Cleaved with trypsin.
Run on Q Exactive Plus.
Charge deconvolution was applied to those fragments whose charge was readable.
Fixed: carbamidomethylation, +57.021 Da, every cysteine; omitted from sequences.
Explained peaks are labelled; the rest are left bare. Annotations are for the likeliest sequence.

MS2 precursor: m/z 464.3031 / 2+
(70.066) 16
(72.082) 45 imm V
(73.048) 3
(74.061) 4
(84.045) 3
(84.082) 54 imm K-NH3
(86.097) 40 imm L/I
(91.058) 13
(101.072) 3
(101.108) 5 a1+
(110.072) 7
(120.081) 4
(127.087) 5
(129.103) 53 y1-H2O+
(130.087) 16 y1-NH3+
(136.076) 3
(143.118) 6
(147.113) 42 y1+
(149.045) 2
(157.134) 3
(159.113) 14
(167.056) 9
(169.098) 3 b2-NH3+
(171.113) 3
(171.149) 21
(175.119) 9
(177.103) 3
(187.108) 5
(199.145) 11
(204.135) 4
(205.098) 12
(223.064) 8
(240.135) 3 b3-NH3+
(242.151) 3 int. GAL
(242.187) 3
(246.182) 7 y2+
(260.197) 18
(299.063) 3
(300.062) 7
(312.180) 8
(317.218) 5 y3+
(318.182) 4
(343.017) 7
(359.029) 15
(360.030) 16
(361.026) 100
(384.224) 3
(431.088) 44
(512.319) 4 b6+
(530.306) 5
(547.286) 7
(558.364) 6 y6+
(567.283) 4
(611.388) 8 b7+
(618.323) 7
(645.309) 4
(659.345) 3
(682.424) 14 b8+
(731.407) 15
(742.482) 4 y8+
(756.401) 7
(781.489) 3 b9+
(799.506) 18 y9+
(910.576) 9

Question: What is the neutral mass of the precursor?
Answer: 926.592 Da. Working: subtract the proton mass 1.00728 from the m/z, then multiply by 2.

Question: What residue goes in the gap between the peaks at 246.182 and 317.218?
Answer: They sit 71.036 apart, and that matches alanine (A) (residue mass 71.037).

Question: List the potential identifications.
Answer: KGALAAVAVK, 0.99

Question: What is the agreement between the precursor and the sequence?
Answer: Computed m/z 464.3029, giving +0.4 ppm error.